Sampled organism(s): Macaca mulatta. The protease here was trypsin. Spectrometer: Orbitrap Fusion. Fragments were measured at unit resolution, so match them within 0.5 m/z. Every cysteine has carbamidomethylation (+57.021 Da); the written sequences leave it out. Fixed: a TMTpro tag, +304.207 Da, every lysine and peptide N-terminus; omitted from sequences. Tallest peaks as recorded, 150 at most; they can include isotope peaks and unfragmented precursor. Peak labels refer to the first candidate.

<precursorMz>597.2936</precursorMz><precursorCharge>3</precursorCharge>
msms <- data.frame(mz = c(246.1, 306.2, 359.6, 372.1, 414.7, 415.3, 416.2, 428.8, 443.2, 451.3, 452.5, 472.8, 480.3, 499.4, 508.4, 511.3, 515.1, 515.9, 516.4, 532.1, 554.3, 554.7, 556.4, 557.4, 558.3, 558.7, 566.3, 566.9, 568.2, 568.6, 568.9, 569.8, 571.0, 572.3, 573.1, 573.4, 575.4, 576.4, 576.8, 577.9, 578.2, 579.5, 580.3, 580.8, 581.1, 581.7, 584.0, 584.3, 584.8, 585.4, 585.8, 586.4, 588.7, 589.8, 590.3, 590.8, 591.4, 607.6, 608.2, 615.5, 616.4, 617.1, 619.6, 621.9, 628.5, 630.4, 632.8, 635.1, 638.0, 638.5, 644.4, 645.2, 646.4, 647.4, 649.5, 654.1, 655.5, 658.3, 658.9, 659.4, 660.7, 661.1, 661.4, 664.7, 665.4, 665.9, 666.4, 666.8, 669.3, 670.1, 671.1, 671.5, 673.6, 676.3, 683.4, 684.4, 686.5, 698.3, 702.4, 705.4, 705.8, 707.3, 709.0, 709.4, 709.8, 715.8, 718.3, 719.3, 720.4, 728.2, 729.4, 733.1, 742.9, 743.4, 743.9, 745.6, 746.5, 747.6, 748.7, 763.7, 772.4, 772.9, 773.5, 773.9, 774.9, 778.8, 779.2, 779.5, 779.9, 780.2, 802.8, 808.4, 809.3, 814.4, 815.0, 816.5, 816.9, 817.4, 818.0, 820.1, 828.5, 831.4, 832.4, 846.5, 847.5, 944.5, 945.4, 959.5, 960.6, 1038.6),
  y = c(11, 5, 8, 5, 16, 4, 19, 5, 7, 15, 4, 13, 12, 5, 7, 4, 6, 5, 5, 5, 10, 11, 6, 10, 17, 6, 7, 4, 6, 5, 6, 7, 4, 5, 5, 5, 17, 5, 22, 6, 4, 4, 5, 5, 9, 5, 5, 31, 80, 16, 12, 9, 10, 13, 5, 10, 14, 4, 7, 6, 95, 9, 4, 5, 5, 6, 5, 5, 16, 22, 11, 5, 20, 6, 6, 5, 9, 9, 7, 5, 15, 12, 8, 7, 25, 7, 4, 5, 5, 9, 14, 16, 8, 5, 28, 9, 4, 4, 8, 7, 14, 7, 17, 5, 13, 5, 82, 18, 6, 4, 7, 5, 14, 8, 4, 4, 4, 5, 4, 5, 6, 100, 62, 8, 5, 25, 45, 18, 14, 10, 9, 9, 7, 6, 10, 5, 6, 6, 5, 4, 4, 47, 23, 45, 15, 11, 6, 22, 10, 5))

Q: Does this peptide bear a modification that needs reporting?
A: None to report.

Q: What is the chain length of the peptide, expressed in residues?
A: 12 residues long.

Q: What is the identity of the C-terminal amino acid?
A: Arginine, symbol R.

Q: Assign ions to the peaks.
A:
- 306.2: y_2
- 359.6: y_5^2+
- 416.2: y_6^2+
- 443.2: y_3
- 472.8: y_7^2+
- 480.3: b_6^2+
- 554.7: y_8^2+
- 558.3: y_4
- 591.4: precursor-H2O^3+
- 617.1: b_8^2+
- 665.4: b_4-H2O or b_9-H2O^2+
- 683.4: b_4
- 684.4: b_4 isotope
- 718.3: y_5
- 719.3: y_5 isotope
- 742.9: b_10^2+
- 808.4: b_11^2+
- 828.5: b_5-H2O
- 831.4: y_6
- 832.4: y_6 isotope
- 846.5: b_5
- 847.5: b_5 isotope
- 944.5: y_7
- 945.4: y_7 isotope
- 959.5: b_6
- 960.6: b_6 isotope

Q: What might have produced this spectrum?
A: AGYSYLICDHMR 0.99